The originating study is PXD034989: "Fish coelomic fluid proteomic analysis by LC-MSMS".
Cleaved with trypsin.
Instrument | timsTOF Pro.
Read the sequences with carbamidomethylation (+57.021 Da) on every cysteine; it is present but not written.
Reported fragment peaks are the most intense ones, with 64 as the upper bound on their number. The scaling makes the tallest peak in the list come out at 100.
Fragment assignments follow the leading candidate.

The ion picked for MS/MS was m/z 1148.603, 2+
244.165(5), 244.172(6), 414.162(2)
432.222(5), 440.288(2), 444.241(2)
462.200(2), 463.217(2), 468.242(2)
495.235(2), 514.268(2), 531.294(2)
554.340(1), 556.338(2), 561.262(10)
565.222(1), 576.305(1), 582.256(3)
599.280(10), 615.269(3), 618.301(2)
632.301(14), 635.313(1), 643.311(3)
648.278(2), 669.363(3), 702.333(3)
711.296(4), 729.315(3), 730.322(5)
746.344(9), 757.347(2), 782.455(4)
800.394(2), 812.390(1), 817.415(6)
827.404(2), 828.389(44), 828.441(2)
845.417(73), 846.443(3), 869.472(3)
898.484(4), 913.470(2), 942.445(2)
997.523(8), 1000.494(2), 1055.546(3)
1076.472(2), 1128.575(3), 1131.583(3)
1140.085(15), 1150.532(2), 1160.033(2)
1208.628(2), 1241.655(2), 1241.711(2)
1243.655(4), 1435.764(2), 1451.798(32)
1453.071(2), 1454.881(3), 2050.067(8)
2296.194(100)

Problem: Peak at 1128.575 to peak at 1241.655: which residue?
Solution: Gap of 113.080 observed, consistent with residue mass 113.084 for leucine or isoleucine (L/I).

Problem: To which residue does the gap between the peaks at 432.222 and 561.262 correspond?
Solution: The spacing of 129.040 matches glutamate (E), whose residue mass is 129.043.

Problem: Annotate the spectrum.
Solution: 244.17 y2, 440.29 y4, 554.34 y5, 669.36 y6, 782.46 y7, 869.47 y8, 997.52 y9, 1128.58 y10, 1241.66 y11, 1451.80 y13, 2050.07 y19, 432.22 b4, 561.26 b5, 632.30 b6, 746.34 b7, 845.42 b8, 1055.55 b10, 615.27 b6-NH3, 729.32 b7-NH3, 827.40 b8-H2O, 828.39 b8-NH3, 817.42 a8, 1140.09 parent-NH3(2+), 2296.19 parent

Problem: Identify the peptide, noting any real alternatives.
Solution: FVNAEANVPILMQSLDNPVPK
Conf.: 99%